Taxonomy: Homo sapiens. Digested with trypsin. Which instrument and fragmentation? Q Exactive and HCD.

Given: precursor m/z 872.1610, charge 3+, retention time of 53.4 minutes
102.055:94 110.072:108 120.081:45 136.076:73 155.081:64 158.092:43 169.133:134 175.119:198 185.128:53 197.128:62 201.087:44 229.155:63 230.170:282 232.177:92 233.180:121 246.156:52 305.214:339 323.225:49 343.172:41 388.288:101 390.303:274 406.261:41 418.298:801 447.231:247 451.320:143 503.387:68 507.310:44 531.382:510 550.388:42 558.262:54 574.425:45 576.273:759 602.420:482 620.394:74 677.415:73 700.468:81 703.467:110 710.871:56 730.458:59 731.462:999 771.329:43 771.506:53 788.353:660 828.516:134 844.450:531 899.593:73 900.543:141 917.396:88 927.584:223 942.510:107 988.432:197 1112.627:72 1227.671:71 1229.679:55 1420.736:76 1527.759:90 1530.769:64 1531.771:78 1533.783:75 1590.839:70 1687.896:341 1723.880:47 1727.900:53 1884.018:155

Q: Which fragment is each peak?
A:
mz,ion
175.119,y1
246.156,y2
447.231,y4
576.273,y5
788.353,y7
917.396,y8
988.432,y9
1420.736,y10
710.871,y10 2+
1590.839,y12
1687.896,y13
844.450,y13 2+
1884.018,y15
942.510,y15 2+
418.298,b1
531.382,b2
602.420,b3
731.462,b4
828.516,b5
927.584,b6
158.092,y1-NH3
343.172,y3-NH3
558.262,y5-H2O
771.329,y7-NH3
390.303,a1
503.387,a2
574.425,a3
703.467,a4
899.593,a6
155.081,PG internal
169.133,PV-CO internal
185.128,LA internal
197.128,PV internal
201.087,AE internal
700.468,PGIK[TMTpro] internal
771.506,PGIK[TMTpro]A internal
900.543,PGIK[TMTpro]AE internal
102.055,imm E
305.214,intact tag

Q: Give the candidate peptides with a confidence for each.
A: [TMTpro]-LLAEPVPGIK[TMTpro]AEPDESNAR (0.99)